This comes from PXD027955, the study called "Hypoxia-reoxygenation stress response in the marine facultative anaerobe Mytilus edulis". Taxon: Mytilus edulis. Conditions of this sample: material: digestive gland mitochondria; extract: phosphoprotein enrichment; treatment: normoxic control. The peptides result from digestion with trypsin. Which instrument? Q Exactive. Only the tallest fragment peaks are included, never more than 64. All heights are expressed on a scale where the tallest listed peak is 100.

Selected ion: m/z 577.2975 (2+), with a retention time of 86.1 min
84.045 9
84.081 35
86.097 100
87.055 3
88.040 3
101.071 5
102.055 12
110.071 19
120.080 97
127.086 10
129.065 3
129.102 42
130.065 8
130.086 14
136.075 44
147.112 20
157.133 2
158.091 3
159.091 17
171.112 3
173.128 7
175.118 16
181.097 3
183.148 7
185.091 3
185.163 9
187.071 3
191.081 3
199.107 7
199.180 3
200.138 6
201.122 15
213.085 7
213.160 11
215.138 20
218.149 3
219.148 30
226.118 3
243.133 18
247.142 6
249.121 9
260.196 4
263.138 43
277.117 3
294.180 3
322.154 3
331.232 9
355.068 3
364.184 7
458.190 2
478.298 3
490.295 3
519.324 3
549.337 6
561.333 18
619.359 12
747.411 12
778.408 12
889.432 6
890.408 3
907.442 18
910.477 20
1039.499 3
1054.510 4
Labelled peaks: 147.112 is y1 +K; 260.196 is y2 +L; 331.232 is y3 +A; 478.298 is y4 +F; 549.337 is y5 +A; 778.408 is y7 +ND; 907.442 is y8 +E; 1054.510 is y9 +F; 247.142 is b2 +VF; 129.102 is y1-H2O; 130.086 is y1-NH3; 889.432 is y8-H2O; 890.408 is y8-NH3; 219.148 is a2; 84.045 is Imm-E-H2O; 84.081 is Imm-K-NH3; 86.097 is Imm-L/I; 87.055 is Imm-N; 88.040 is Imm-D; 102.055 is Imm-E; 120.080 is Imm-F
Candidate peptides:
1) VFENDAFALK 99%
Mods: none
Error: -0.9 ppm
Bond coverage: 8 of 9
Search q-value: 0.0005
Stretches of unproven order: N4-D5